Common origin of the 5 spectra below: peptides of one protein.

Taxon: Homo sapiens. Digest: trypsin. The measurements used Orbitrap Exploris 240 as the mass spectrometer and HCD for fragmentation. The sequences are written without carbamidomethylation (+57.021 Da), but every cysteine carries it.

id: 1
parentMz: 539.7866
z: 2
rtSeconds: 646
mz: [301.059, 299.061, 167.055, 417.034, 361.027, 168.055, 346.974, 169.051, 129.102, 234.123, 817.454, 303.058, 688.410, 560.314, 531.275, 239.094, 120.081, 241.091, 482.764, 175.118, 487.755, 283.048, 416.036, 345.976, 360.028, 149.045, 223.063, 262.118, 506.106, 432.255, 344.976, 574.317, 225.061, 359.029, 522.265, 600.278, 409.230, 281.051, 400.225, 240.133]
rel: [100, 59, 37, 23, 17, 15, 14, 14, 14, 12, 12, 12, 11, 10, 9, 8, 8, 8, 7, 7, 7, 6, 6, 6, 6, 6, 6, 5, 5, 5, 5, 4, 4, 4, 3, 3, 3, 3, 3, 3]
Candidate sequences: {"NFEKQKER": "very high"}
Peak annotations: 175.118: y1, 432.255: y3, 560.314: y4, 688.410: y5, 817.454: y6, 409.230: y6++, 482.764: y7++, 262.118: b2, 400.225: y6-H2O++, 234.123: a2, 531.275: parent-NH3++, 120.081: imm. F

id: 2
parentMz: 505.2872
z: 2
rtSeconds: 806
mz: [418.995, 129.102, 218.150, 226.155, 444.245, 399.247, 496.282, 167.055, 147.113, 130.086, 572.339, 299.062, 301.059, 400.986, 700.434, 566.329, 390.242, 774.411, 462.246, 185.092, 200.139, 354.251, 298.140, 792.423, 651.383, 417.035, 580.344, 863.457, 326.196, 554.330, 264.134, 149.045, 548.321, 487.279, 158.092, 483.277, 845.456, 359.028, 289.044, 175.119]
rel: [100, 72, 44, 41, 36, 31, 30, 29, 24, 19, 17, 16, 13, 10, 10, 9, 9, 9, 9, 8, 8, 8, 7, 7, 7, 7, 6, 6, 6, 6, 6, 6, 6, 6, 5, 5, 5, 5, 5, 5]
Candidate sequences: {"[-17.0265]-QTPKKPEAK": "very high"}
Peak annotations: 147.113: y1, 218.150: y2, 444.245: y4, 572.339: y5, 700.434: y6, 399.247: y7++, 566.329: b5, 792.423: b7, 863.457: b8, 129.102: y1-H2O, 130.086: y1-NH3, 200.139: y2-H2O, 554.330: y5-H2O, 390.242: y7-H2O++, 548.321: b5-H2O, 774.411: b7-H2O, 845.456: b8-H2O, 185.092: a2, 496.282: parent-H2O++, 226.155: int PK, 298.140: int PEA, 354.251: int PKK, 580.344: int PKKPE, 651.383: int PKKPEA

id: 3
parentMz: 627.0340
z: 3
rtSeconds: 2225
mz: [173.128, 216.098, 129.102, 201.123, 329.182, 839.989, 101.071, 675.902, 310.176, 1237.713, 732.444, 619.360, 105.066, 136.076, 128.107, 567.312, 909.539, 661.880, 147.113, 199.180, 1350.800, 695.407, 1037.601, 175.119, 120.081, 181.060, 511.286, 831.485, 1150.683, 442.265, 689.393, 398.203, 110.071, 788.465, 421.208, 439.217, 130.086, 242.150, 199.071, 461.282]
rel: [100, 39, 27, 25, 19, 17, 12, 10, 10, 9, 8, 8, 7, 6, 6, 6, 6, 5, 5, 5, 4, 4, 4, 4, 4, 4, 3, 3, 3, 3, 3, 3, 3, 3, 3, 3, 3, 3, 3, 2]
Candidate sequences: {"TVSQIISLQTLKKEYK": "very high"}
Peak annotations: 147.113: y1, 310.176: y2, 439.217: y3, 567.312: y4, 695.407: y5, 909.539: y7, 1037.601: y8, 1150.683: y9, 1237.713: y10, 619.360: y10++, 1350.800: y11, 675.902: y11++, 732.444: y12++, 839.989: y14++, 201.123: b2, 129.102: y1-H2O, 130.086: y1-NH3, 421.208: y3-H2O, 398.203: b4-H2O, 511.286: b5-H2O, 173.128: a2, 216.098: int SQ, 242.150: int QI, 329.182: int SQI, 442.265: int SQII, 101.071: imm. Q, 136.076: imm. Y

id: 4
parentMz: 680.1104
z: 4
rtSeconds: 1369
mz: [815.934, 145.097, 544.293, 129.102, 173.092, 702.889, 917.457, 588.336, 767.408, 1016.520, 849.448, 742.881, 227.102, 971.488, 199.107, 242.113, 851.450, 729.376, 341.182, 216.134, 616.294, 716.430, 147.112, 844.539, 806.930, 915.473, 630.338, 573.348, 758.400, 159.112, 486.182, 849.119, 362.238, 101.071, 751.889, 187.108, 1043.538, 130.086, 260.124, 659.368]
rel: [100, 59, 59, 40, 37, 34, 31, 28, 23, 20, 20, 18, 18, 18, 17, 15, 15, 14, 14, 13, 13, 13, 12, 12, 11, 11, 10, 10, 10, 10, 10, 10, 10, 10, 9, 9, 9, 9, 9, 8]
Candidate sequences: {"TASVLSKDDVAPESGDTTVKKPESKK": "very high"}
Peak annotations: 147.112: y1, 362.238: y3, 588.336: y5, 716.430: y6, 573.348: y10++, 659.368: y12++, 702.889: y13++, 767.408: y14++, 815.934: y15++, 851.450: y16++, 849.119: y24+++, 173.092: b2, 260.124: b3, 917.457: b9, 1016.520: b10, 544.293: b11++, 129.102: y1-H2O, 130.086: y1-NH3, 758.400: y14-H2O++, 806.930: y15-H2O++, 242.113: b3-H2O, 341.182: b4-H2O, 145.097: a2, 159.112: int SV-CO, 187.108: int SV, 199.107: int PE-CO, 216.134: int SK, 227.102: int PE, 486.182: int PESGD, 849.448: y24+++ isotope

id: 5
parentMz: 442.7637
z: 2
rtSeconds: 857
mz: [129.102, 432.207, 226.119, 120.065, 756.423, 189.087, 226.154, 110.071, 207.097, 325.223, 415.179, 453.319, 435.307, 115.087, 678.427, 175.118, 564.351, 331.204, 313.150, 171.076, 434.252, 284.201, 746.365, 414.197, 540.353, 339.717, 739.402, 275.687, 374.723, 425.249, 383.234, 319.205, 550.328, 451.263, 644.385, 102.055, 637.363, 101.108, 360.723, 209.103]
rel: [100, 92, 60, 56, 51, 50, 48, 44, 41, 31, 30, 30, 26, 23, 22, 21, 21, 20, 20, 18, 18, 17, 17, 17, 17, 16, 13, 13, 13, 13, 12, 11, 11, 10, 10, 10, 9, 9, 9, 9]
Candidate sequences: {"KPKVPQST": "very high"}
Peak annotations: 120.065: y1, 207.097: y2, 432.207: y4, 756.423: y7, 226.154: b2, 453.319: b4, 275.687: b5++, 678.427: b6, 339.717: b6++, 383.234: b7++, 102.055: y1-H2O, 189.087: y2-H2O, 414.197: y4-H2O, 415.179: y4-NH3, 739.402: y7-NH3, 435.307: b4-H2O, 331.204: b6-NH3++, 374.723: b7-NH3++, 101.108: a1, 434.252: parent-NH3++, 226.119: int PQ, 313.150: int PQS, 325.223: int PKV, 637.363: int PKVPQS

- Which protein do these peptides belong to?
  Ribosomal L1 domain-containing protein 1 (RSL1D1, O76021).

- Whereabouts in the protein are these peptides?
  TVSQIISLQTLKKEYK (125-140), NFEKQKER (295-302), TASVLSKDDVAPESGDTTVKKPESKK (312-337), QTPKKPEAK (453-461), KPKVPQST (483-490).

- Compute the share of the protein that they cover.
  In residues: 67 of 490, or 14%.